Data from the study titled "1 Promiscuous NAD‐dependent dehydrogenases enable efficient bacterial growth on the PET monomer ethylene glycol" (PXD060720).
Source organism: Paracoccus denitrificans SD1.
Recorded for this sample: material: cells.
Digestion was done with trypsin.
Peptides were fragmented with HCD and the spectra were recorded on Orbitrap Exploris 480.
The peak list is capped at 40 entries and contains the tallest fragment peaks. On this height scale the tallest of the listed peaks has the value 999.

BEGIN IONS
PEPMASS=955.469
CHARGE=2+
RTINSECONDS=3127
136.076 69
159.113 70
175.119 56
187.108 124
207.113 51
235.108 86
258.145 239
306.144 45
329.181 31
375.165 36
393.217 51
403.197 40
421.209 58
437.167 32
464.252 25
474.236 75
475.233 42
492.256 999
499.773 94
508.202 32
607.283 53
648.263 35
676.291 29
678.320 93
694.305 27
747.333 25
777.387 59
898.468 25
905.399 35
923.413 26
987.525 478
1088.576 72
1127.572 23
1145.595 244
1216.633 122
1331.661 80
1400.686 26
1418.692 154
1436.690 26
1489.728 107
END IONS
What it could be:
  SVAYASDAGTPLVADPGYR (confidence 99%)
Modified residues: none; Theoretical neutral mass: 1908.9218 Da; Cleavages seen: 13 of 18; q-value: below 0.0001; From protein: Ribosomal RNA small subunit methyltransferase I (rsmI, A1B930); Position in protein: 103-121
Fragment assignments:
175.119 → y1
492.256 → y4
607.283 → y5
678.320 → y6
777.387 → y7
987.525 → y9
1088.576 → y10
1145.595 → y11
1216.633 → y12
1331.661 → y13
1489.728 → y15
187.108 → b2
258.145 → b3
421.209 → b4
694.305 → b7
923.413 → b10
1418.692 → b15
475.233 → y4-NH3
403.197 → b4-H2O
474.236 → b5-H2O
676.291 → b7-H2O
747.333 → b8-H2O
905.399 → b10-H2O
159.113 → a2
207.113 → int(AY-CO)
235.108 → int(AY)
306.144 → int(AYA)
437.167 → int(YASD)
136.076 → Y immonium